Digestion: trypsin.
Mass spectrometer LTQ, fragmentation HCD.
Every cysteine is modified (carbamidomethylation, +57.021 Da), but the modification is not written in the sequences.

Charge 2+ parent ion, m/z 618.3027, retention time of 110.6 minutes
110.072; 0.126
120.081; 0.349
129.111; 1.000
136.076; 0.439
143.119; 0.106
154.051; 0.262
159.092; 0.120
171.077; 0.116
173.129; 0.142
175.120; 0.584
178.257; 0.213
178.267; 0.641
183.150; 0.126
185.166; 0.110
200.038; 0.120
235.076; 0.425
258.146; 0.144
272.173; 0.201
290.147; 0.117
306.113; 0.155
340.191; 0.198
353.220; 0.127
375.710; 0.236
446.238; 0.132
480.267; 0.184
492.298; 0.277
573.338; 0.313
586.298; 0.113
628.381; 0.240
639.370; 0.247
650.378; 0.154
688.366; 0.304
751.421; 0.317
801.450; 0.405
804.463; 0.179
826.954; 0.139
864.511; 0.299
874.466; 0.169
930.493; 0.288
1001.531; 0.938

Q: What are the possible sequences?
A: {"SM[+15.9949]AELDGLLDR": "99%"}

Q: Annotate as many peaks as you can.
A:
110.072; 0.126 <n/a>
120.081; 0.349 <n/a>
129.111; 1.000 <n/a>
136.076; 0.439 <n/a>
143.119; 0.106 <n/a>
154.051; 0.262 <n/a>
159.092; 0.120 <n/a>
171.077; 0.116 <b_2-CH4SO+>
173.129; 0.142 <n/a>
175.120; 0.584 <y_1+>
178.257; 0.213 <n/a>
178.267; 0.641 <n/a>
183.150; 0.126 <n/a>
185.166; 0.110 <n/a>
200.038; 0.120 <n/a>
235.076; 0.425 <b_2+>
258.146; 0.144 <n/a>
272.173; 0.201 <n/a>
290.147; 0.117 <y_2+>
306.113; 0.155 <b_3+>
340.191; 0.198 <n/a>
353.220; 0.127 <n/a>
375.710; 0.236 <n/a>
446.238; 0.132 <n/a>
480.267; 0.184 <n/a>
492.298; 0.277 <n/a>
573.338; 0.313 <y_5+>
586.298; 0.113 <n/a>
628.381; 0.240 <n/a>
639.370; 0.247 <n/a>
650.378; 0.154 <n/a>
688.366; 0.304 <y_6+>
751.421; 0.317 <n/a>
801.450; 0.405 <y_7+>
804.463; 0.179 <n/a>
826.954; 0.139 <n/a>
864.511; 0.299 <n/a>
874.466; 0.169 <n/a>
930.493; 0.288 <y_8+>
1001.531; 0.938 <y_9+>

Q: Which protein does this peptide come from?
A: Probable transcriptional regulator protein, AsnC family (RHE_CH00328, Q2KDD6), residues 116 to 126.

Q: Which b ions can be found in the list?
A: b2 and b3.

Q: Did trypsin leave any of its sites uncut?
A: There are none.